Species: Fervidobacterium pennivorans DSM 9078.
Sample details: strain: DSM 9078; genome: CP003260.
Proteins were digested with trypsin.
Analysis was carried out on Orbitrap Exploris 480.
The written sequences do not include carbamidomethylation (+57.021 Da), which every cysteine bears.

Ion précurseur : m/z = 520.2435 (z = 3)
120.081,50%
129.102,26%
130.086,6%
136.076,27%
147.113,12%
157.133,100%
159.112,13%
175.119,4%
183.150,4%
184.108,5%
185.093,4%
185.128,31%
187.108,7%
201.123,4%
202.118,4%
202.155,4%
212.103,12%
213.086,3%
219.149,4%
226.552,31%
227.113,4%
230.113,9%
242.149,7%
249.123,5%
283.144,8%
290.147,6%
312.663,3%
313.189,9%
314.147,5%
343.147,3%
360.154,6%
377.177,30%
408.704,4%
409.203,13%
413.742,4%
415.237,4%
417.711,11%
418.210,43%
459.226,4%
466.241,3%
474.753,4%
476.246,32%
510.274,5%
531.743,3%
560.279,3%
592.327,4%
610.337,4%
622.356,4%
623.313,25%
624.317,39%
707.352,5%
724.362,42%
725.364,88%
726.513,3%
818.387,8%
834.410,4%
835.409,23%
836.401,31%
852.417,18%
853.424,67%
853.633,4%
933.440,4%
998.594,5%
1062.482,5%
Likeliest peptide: FYSVENSTAHFEK
Confidence in the match: 90%
Mass error: -0.8 ppm
From protein: Response regulator containing a CheY-like receiver domain and an HD-GYP domain (Ferpe_1882, H9UEI8)
Residues: 36-48
Neutral mass: 1557.709 Da
Order taken from the database: F1-V4, N6-A9, H10-E12
Fragment assignments: y1 at 147.113, y4 at 560.279, y8 at 933.440, y9 at 1062.482, y9²⁺ at 531.743, y1-H2O at 129.102, y1-NH3 at 130.086, a2 at 283.144, imm F at 120.081, imm Y at 136.076